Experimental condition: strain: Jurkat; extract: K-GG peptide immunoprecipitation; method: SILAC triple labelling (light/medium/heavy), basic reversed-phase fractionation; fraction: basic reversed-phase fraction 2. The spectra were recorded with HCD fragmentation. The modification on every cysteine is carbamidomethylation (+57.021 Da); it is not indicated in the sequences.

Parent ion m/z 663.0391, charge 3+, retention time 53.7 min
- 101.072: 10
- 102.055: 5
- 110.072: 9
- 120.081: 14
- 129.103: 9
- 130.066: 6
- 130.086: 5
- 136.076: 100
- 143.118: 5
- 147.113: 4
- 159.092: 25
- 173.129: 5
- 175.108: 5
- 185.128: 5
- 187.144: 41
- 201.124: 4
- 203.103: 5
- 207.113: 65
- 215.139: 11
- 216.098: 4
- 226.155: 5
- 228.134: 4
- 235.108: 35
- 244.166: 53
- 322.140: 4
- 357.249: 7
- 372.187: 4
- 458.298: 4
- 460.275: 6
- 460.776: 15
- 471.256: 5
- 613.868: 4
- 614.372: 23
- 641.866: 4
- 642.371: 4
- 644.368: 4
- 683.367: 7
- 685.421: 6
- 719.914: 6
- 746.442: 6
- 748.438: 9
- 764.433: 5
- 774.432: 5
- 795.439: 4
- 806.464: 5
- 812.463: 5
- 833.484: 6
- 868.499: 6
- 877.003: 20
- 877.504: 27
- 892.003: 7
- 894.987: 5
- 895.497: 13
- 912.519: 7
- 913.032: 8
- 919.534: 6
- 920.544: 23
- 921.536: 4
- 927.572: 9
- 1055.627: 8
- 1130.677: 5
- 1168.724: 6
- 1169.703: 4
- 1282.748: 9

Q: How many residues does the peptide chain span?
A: Its length is 18 residues.

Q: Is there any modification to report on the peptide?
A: No, none.

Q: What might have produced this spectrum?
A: YASGINVNLQKNLTLPKN
Confidence: 0.99

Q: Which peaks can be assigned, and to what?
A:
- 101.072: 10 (immonium Q)
- 102.055: 5 (n/a)
- 110.072: 9 (n/a)
- 120.081: 14 (n/a)
- 129.103: 9 (n/a)
- 130.066: 6 (n/a)
- 130.086: 5 (n/a)
- 136.076: 100 (immonium Y)
- 143.118: 5 (n/a)
- 147.113: 4 (n/a)
- 159.092: 25 (n/a)
- 173.129: 5 (n/a)
- 175.108: 5 (n/a)
- 185.128: 5 (n/a)
- 187.144: 41 (n/a)
- 201.124: 4 (n/a)
- 203.103: 5 (n/a)
- 207.113: 65 (a2)
- 215.139: 11 (n/a)
- 216.098: 4 (ASG internal)
- 226.155: 5 (n/a)
- 228.134: 4 (n/a)
- 235.108: 35 (b2)
- 244.166: 53 (n/a)
- 322.140: 4 (b3)
- 357.249: 7 (n/a)
- 372.187: 4 (SGIN internal)
- 458.298: 4 (n/a)
- 460.275: 6 (n/a)
- 460.776: 15 (n/a)
- 471.256: 5 (n/a)
- 613.868: 4 (n/a)
- 614.372: 23 (n/a)
- 641.866: 4 (y11 2+)
- 642.371: 4 (y11 2+ isotope)
- 644.368: 4 (n/a)
- 683.367: 7 (n/a)
- 685.421: 6 (y6)
- 719.914: 6 (n/a)
- 746.442: 6 (n/a)
- 748.438: 9 (y13 2+)
- 764.433: 5 (n/a)
- 774.432: 5 (n/a)
- 795.439: 4 (n/a)
- 806.464: 5 (n/a)
- 812.463: 5 (n/a)
- 833.484: 6 (y15 2+)
- 868.499: 6 (y16-NH3 2+)
- 877.003: 20 (y16 2+)
- 877.504: 27 (y16 2+ isotope)
- 892.003: 7 (n/a)
- 894.987: 5 (n/a)
- 895.497: 13 (n/a)
- 912.519: 7 (y17 2+)
- 913.032: 8 (n/a)
- 919.534: 6 (n/a)
- 920.544: 23 (n/a)
- 921.536: 4 (n/a)
- 927.572: 9 (y8)
- 1055.627: 8 (y9)
- 1130.677: 5 (n/a)
- 1168.724: 6 (y10)
- 1169.703: 4 (n/a)
- 1282.748: 9 (y11)

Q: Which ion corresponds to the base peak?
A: That's immonium Y at m/z 136.076, in other words the immonium ion of tyrosine.

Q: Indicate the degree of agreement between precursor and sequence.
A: Calculated m/z 663.0372 implies an error of +2.8 ppm.

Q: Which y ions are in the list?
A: y6, y8, y9, y10, y11, y13, y15, y16 and y17.

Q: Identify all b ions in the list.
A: b2 and b3.